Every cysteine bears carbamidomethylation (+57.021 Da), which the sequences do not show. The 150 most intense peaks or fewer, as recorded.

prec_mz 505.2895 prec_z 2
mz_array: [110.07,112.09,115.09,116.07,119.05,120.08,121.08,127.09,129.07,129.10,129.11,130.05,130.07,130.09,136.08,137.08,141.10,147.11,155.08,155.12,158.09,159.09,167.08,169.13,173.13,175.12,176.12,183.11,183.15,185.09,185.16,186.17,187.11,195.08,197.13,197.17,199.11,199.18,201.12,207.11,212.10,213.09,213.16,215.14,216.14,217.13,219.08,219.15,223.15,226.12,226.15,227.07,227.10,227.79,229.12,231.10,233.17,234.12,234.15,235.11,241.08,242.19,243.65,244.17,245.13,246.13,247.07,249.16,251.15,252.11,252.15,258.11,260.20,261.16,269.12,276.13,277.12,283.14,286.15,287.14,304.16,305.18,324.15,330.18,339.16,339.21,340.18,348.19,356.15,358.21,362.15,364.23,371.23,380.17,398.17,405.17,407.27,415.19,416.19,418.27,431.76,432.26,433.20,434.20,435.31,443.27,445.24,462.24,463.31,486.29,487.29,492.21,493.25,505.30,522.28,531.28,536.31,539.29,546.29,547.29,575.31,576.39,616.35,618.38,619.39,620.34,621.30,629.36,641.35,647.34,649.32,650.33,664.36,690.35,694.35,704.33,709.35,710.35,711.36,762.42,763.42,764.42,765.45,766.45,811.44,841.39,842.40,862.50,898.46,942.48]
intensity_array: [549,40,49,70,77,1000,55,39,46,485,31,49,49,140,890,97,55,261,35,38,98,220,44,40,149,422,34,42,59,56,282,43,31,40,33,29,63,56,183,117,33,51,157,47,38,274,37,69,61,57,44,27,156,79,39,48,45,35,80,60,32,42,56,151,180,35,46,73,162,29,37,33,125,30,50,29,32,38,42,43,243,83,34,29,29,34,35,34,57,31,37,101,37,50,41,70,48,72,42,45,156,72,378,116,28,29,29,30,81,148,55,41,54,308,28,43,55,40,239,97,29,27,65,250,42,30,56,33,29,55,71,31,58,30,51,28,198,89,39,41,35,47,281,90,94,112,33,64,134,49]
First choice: FPFISLASK
Certainty: 99%
PTMs: none
Molecular formula: C50H76N10O12
Calculated monoisotopic mass: 1008.5644 Da
Error: +0.0 ppm
Measured neutral mass: 1008.564 Da
Order not shown by the fragments: I4-S5
Peak labels: 147.11 y1+; 234.15 y2+; 305.18 y3+; 418.27 y4+; 618.38 y6+; 765.45 y7+; 862.50 y8+; 431.76 y8++; 245.13 b2+; 129.10 y1-H2O+; 130.09 y1-NH3+; 216.14 y2-H2O+; 201.12 y4-NH3++; 217.13 a2+; 358.21 internal PFI; 445.24 internal PFIS; 629.36 internal PFISLA; 120.08 imm. F; 121.08 imm. F iso1; 246.13 b2+ iso1; 432.26 y8++ iso1; 619.39 y6+ iso1; 766.45 y7+ iso1
Likely interfering peptide: LSFQEFLK/2 at m/z 506.28, with 260.20 y2+; 348.19 b3+; 407.27 y3+; 536.31 y4+; 664.36 y5+; 811.44 y6+; 898.46 y7+

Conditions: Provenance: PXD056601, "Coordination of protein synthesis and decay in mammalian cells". The sample material stems from Mus musculus. For digestion, trypsin was used. Precursors were fragmented using HCD; instrument: Orbitrap Exploris 480.